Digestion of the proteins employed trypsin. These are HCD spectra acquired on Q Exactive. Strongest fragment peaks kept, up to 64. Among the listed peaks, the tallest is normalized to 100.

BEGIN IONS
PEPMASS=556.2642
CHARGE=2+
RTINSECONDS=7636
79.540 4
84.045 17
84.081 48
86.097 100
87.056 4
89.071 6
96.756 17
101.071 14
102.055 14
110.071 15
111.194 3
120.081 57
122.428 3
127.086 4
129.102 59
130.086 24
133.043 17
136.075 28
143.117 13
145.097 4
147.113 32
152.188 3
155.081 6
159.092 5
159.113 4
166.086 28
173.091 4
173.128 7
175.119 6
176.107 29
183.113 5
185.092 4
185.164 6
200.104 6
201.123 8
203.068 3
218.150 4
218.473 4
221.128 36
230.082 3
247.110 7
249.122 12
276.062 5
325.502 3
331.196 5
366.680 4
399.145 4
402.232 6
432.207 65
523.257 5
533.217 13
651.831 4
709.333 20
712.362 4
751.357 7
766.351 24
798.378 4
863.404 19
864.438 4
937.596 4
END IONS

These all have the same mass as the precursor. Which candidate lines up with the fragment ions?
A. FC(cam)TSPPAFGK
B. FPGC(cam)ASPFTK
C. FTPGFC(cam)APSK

C = FTPGFC(cam)APSK. Looking at matched b and y ions, we get 1 for A, 2 for B and 8 for C.

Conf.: almost certain, 99%
Explained peaks:
- y8++, 432.207
- y1-H2O, 129.102
- immonium F, 120.081
- immonium K-NH3, 84.081
- a2, 221.128
- y1, 147.113
- y1-NH3, 130.086
- y7, 766.351
- y6, 709.333
- y8, 863.404
- immonium C(cam), 133.043
- PGFC(cam)A internal, 533.217
- b2, 249.122
- y4, 402.232
- y3, 331.196